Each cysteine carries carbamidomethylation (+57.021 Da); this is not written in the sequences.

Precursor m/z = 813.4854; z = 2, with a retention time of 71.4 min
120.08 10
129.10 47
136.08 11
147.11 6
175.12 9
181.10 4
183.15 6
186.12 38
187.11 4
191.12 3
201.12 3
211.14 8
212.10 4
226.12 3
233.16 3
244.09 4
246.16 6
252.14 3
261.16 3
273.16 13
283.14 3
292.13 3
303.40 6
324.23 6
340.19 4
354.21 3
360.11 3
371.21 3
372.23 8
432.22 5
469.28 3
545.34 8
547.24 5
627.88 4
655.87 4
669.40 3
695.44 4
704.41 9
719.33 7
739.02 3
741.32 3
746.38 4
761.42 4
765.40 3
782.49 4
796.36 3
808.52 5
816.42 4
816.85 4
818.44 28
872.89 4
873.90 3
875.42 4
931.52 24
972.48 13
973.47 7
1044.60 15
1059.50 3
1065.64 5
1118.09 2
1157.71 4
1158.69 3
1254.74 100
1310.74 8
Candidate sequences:
#1 VSGKPLLIGTDVSLAR	near certain, 99%
Mods: none | Molecular formula: C72H128N20O22 | Calculated mass: 1624.9512 Da | Share of listed intensity explained: 56% | Bonds covered: 10 of 15 | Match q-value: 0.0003 | Protein: DDB1- and CUL4-associated factor 1 (DCAF1, Q9Y4B6) | Protein positions: 816-831
Fragment ions:
120.08 10 ?
129.10 47 ?
136.08 11 ?
147.11 6 ?
175.12 9 y1
181.10 4 ?
183.15 6 int. PL-CO
186.12 38 int. GK
187.11 4 b2
191.12 3 ?
201.12 3 int. SL
211.14 8 int. PL
212.10 4 ?
226.12 3 b3-H2O
233.16 3 ?
244.09 4 ?
246.16 6 y2
252.14 3 ?
261.16 3 ?
273.16 13 int. SGK
283.14 3 ?
292.13 3 ?
303.40 6 ?
324.23 6 int. PLL
340.19 4 ?
354.21 3 b4-H2O
360.11 3 ?
371.21 3 ?
372.23 8 b4
432.22 5 ?
469.28 3 b5
545.34 8 y5
547.24 5 ?
627.88 4 y12(2+)
655.87 4 ?
669.40 3 ?
695.44 4 b7
704.41 9 ?
719.33 7 ?
739.02 3 ?
741.32 3 ?
746.38 4 ?
761.42 4 y7
765.40 3 ?
782.49 4 ?
796.36 3 ?
808.52 5 b8
816.42 4 ?
816.85 4 ?
818.44 28 y8
872.89 4 ?
873.90 3 ?
875.42 4 ?
931.52 24 y9
972.48 13 ?
973.47 7 ?
1044.60 15 y10
1059.50 3 ?
1065.64 5 ?
1118.09 2 ?
1157.71 4 ?
1158.69 3 ?
1254.74 100 y12
1310.74 8 ?

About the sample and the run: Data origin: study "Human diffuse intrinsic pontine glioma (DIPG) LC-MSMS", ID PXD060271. The sample was taken from Homo sapiens. Conditions of this sample: material: cells; extract: anti-Flag immunoprecipitation. Protease for the digest: trypsin. Precursors were fragmented using HCD; instrument: Q Exactive HF.